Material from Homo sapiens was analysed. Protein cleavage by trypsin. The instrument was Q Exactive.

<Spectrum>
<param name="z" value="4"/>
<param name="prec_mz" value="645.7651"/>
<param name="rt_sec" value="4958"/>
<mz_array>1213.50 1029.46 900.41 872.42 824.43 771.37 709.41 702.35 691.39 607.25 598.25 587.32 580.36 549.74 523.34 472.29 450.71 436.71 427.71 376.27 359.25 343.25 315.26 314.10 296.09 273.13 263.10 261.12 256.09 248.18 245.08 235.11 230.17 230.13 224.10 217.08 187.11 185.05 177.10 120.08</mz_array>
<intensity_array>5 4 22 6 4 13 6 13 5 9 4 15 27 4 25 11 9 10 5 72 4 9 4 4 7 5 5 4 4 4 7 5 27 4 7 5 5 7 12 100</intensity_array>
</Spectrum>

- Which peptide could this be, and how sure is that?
  [TMT6plex]-LEDDS[Phospho]EES[Phospho]DAEFDEGFK[TMT6plex]
Confidence in the match: 99%

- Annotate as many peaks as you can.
  120.08 imm(F); 217.08 int. ED-CO; 230.17 tag ion; 235.11 int. FD-CO; 245.08 int. ED; 263.10 int. FD; 315.26 a1; 343.25 b1; 359.25 y1-NH3; 376.27 y1; 472.29 b2; 523.34 y2; 580.36 y3; 587.32 b3; 691.39 y4-H2O; 702.35 b4; 709.41 y4; 771.37 b5-H3PO4; 824.43 y5; 900.41 b6-H3PO4; 1029.46 b7-H3PO4

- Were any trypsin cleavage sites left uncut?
  Zero missed sites.

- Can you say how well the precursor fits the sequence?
  Error in ppm: +1.2 (calculated m/z 645.7644).

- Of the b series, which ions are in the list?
  b1, b2, b3 and b4.

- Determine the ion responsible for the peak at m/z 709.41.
  m/z 709.41 represents y4, namely the last 4 residues (EGFK), charge 1+.